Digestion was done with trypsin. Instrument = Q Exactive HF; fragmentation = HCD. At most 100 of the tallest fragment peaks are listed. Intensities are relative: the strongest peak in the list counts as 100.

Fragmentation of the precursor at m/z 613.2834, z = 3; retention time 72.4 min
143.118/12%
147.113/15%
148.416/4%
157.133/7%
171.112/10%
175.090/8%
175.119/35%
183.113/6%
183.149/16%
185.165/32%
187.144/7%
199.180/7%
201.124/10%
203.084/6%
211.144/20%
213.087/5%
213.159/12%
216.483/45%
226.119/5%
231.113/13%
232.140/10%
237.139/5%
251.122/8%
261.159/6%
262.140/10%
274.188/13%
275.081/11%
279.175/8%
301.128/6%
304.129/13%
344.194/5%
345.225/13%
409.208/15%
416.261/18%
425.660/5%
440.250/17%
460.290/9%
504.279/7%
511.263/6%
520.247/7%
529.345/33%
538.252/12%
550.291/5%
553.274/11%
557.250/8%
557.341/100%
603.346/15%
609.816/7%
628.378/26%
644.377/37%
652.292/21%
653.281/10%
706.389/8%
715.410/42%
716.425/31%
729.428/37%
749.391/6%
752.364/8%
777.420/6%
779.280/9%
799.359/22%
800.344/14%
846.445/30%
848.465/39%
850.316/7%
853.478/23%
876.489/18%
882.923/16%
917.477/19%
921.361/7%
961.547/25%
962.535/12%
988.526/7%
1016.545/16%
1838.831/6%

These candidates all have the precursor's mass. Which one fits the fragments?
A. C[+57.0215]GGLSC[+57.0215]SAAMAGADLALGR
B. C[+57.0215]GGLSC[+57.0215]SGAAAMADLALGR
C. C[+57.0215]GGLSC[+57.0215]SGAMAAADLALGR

C[+57.0215]GGLSC[+57.0215]SGAAAMADLALGR (B). Matching b and y ions: 8 for A, 13 for B and 11 for C.

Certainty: 0.99
Labelled peaks: y1 at 175.119, y2 at 232.140, b3 at 275.081, y3 at 345.225, y4 at 416.261, y5 at 529.345, y6 at 644.377, y7 at 715.410, b8 at 779.280, y8 at 846.445, b9 at 850.316, b10 at 921.361, y10 at 988.526
Likely also present: VLAEHGVAALFTAPTAIR (3+), giving b2 at 213.159, y4 at 460.290, y5 at 557.341, y6 at 628.378, b7 at 706.389, y7 at 729.428, b8 at 777.420, b9 at 848.465, y8 at 876.489, b10 at 961.547